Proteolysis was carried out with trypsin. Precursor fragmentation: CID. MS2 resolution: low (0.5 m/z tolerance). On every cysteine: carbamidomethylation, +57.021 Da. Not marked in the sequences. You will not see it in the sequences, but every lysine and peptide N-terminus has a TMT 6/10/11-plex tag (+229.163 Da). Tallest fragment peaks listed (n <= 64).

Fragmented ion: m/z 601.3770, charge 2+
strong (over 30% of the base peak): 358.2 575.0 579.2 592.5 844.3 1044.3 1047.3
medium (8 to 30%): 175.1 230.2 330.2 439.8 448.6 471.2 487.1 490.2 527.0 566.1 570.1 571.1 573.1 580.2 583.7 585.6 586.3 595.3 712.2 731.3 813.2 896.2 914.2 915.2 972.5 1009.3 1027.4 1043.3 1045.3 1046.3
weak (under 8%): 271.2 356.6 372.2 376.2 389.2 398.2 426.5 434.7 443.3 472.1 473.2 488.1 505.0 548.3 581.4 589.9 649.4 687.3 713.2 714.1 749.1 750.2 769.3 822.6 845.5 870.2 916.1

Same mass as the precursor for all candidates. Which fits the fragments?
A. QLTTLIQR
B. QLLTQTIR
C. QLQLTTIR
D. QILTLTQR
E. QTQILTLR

Best fit: C
Matches among the b and y ions: 6 for A, 9 for B, 11 for C, 6 for D and 8 for E.

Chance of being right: 0.98
What each peak is: y1 175.1, a1 330.2, b1 358.2, y3 389.2, b2 471.2, y4-NH3 473.2, y4 490.2, parent-H2O++ 592.5, b4 712.2, y6 731.3, b5 813.2, y7 844.3, b6-H2O 896.2, b6 914.2, b6 13C 915.2, b7-H2O 1009.3, b7 1027.4